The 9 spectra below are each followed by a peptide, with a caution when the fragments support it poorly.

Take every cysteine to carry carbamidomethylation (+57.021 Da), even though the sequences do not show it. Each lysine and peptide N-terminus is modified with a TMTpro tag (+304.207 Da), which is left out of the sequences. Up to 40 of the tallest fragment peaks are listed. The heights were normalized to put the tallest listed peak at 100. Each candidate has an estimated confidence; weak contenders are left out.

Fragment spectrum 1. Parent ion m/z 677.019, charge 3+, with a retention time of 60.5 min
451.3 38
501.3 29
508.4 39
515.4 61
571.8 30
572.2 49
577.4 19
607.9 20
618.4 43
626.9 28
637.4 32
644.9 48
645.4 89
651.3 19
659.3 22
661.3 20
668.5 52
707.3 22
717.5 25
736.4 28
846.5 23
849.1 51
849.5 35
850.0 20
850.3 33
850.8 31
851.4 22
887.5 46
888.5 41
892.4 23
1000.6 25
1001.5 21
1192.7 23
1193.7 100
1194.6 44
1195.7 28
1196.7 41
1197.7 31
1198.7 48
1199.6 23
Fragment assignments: {"887.5": "y8", "1000.6": "y9 +L", "707.3": "b3 +CLE", "892.4": "b5 +NA", "515.4": "b6 2+ +H", "572.2": "b7 2+ +L", "717.5": "y13-H2O 2+"}
Shortlist: {"CLENAHLAQALEAER": 0.30}
Neutral mass: 2028.035 Da

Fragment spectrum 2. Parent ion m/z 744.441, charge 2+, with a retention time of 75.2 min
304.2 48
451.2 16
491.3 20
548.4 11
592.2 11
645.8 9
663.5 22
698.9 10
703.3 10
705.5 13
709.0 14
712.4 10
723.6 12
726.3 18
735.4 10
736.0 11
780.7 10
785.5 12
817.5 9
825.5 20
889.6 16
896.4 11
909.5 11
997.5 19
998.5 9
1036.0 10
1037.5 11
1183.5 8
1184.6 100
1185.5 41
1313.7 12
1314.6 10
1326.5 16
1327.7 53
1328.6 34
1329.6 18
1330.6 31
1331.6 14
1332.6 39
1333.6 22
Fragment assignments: none made
Shortlist: no confident match
Neutral mass: 1486.867 Da

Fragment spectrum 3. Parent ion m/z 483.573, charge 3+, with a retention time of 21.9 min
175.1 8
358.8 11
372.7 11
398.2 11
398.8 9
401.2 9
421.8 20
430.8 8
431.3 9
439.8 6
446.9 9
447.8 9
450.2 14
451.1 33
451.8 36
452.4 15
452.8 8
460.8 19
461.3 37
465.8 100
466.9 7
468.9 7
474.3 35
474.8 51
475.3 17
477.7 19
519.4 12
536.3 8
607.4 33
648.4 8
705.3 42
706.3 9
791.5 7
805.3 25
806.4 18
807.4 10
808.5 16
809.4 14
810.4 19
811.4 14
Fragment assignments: none made
Shortlist: unidentified
Neutral mass: 1447.697 Da

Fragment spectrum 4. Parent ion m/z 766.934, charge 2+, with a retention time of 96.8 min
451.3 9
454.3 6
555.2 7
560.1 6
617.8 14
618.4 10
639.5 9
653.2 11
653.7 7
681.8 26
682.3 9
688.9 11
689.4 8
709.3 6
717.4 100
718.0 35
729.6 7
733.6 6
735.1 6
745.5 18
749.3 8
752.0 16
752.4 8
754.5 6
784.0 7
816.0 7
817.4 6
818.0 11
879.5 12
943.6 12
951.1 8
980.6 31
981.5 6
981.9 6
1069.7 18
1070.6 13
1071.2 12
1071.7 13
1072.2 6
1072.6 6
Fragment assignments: none made
Shortlist: none found
Neutral mass: 1531.853 Da

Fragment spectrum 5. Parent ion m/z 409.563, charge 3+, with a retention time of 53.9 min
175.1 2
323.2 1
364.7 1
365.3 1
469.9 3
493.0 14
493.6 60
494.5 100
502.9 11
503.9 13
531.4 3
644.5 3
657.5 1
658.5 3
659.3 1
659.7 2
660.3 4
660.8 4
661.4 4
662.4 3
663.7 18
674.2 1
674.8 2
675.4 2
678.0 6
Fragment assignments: none made
Shortlist: unidentified
Neutral mass: 1225.667 Da

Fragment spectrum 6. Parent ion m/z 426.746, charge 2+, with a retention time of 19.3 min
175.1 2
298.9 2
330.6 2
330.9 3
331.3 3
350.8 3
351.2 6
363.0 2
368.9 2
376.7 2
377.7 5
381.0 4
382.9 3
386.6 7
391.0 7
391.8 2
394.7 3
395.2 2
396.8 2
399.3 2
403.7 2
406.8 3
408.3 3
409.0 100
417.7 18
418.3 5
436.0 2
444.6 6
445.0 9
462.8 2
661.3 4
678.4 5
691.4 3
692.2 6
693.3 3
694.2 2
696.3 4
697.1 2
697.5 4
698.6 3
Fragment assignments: none made
Shortlist: unknown
Neutral mass: 851.477 Da

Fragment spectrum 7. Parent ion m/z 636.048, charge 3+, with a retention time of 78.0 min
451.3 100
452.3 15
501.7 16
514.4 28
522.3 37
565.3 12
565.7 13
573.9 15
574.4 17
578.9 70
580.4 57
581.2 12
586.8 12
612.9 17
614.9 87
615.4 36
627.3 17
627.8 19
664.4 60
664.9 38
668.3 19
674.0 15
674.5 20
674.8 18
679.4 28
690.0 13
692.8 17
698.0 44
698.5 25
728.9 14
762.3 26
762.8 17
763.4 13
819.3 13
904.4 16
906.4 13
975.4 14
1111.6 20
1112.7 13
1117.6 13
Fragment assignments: none made
Shortlist: not identified
Neutral mass: 1905.122 Da

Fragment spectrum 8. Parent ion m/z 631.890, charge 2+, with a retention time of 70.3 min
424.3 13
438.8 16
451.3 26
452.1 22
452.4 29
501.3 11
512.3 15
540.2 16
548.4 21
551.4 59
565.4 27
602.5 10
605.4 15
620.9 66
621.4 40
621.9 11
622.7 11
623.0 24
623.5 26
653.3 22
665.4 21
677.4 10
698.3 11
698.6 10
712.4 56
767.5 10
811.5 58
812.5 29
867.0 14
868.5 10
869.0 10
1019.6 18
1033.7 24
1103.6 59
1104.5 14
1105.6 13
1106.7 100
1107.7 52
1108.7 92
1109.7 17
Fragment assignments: none made
Shortlist: unidentified
Neutral mass: 1261.765 Da

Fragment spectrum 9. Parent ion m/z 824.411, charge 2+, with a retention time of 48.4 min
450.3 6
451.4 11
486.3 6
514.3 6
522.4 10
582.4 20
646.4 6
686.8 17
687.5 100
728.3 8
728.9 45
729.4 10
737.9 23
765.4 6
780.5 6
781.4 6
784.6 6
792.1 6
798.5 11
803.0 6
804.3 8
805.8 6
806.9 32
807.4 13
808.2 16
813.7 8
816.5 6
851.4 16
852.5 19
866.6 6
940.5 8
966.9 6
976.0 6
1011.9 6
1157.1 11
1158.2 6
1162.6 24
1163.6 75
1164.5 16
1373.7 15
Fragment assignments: none made
Shortlist: no reliable match
Neutral mass: 1646.807 Da

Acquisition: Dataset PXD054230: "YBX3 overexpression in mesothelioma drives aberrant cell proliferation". The sample under study is from Homo sapiens. The study examines changes in RNA-binding proteins in malignant pleural mesothelioma using orthogonal organic phase separation (OOPS). Interfaces (RNA-bound proteins) and inputs (total proteome) of three patient-derived mesothelioma cell lines and healthy primary control cells grown under standard conditions were TMT-multiplexed and analysed, with each deposited result covering all cell lines. Conditions of this sample: material: cultured cells; mixed conditions: mesothelioma patient-derived cell lines 7T, 8T, 13T and healthy primary control cells. Protease: trypsin. The measurements used Orbitrap Fusion Lumos as the mass spectrometer and CID for fragmentation. MS2 resolution: low (0.5 m/z tolerance).